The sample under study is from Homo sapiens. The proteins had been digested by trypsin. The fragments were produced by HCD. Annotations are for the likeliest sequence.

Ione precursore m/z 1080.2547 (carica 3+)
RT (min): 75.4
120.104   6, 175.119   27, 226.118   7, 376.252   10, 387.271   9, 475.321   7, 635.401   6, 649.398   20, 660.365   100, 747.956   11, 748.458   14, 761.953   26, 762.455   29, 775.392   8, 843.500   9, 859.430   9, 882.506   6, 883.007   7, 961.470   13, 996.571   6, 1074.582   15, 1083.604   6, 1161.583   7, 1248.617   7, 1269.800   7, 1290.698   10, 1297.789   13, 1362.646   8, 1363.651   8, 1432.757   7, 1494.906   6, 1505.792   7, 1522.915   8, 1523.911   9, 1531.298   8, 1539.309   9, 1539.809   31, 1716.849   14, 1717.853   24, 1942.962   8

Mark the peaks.
175.119 → y1
387.271 → y3
660.365 → y6
775.392 → y7
961.470 → y8
1161.583 → y10
1248.617 → y11
1716.849 → y16
376.252 → b1
475.321 → b2
1297.789 → b9
649.398 → b9(2+)
761.953 → b11(2+)
882.506 → b14(2+)
843.500 → b5-17
1269.800 → a9
1074.582 → p-17(3+)
226.118 → internal-QP
762.455 → b11(2+) isotope
883.007 → b14(2+) isotope
1717.853 → y16 isotope

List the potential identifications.
(tmtpro)-AVQTRPVLQPQPGSLNSSIWDGSEVLR (99%)

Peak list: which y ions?
y1, y3, y6, y7, y8, y10, y11 and y16.